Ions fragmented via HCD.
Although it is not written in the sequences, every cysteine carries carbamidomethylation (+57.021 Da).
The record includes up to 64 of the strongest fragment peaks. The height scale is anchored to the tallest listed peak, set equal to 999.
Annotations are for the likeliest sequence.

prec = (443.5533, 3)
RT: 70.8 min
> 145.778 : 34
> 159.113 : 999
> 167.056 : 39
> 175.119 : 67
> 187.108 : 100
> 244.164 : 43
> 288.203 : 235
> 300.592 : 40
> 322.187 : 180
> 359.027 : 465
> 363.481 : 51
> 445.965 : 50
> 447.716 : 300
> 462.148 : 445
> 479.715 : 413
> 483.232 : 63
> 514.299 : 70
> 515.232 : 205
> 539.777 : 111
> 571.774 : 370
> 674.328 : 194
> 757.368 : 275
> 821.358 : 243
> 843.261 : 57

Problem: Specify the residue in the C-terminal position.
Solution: It is arginine (R).

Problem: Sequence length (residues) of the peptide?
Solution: Length: 11 residues.

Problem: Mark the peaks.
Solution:
175.119 y1 +R
288.203 y2 +I
514.299 y4 +PE
674.328 y5 +C
821.358 y6 +M[Oxidation]
479.715 y7++ +H
515.232 y8++ +A
571.774 y9++ +I
187.108 b2 +SV
757.368 y6-CH4SO
447.716 y7-CH4SO++
483.232 y8-CH4SO++
539.777 y9-CH4SO++
159.113 a2
322.187 internal IAH

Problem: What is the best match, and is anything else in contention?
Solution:
1. SVIAHM[Oxidation]CPEIR (0.99)

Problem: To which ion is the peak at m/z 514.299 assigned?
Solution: m/z 514.299 is y4: the last 4 residues (PEIR), charge 1+.

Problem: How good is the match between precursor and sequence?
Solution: The m/z should be 443.5532 in theory, so the error is +0.3 ppm.

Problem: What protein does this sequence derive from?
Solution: UDP-glucose 6-dehydrogenase (UGDH, O60701), residues 21 to 31.